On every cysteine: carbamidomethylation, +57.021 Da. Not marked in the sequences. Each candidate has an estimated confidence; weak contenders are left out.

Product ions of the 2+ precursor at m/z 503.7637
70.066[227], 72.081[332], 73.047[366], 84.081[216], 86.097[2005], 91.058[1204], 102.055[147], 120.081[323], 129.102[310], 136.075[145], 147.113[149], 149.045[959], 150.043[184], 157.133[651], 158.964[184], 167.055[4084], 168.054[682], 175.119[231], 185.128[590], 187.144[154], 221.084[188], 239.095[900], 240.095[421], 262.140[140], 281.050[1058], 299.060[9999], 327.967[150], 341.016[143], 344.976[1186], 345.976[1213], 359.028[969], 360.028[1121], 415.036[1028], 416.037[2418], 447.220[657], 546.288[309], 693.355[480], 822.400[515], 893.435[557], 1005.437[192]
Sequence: IAEFVGQDK (very strong, 99%)
Mods: none
Chemical formula: C45H71N11O15
Calculated monoisotopic mass: 1005.5131 Da
Precursor error: -0.3 ppm
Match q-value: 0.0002
Organism: Nitrososphaera viennensis
Fragment annotation: imm. V (72.08) | imm. K-NH3 (84.08) | imm. L/I (86.10) | imm. E (102.06) | imm. F (120.08) | y1-H2O (129.10) | y1 (147.11) | a2 (157.13) | b2 (185.13) | y2 (262.14) | y4 (447.22) | y5 (546.29) | y6 (693.36) | y7 (822.40) | y8 (893.44)

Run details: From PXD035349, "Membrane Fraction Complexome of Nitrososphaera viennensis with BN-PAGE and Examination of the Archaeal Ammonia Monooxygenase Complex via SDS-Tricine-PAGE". Species of origin: Nitrososphaera viennensis EN76. Sample conditions: strain: EN76; material: membrane fraction; medium: freshwater medium with ammonium chloride and pyruvate; setting: continuous bioreactor culture; extract: n-dodecyl-beta-D-maltoside solubilised membrane proteins, gel bands. Digest: trypsin. Spectrometer: Q Exactive HF. Note that fragments of known charge are reported as if singly charged.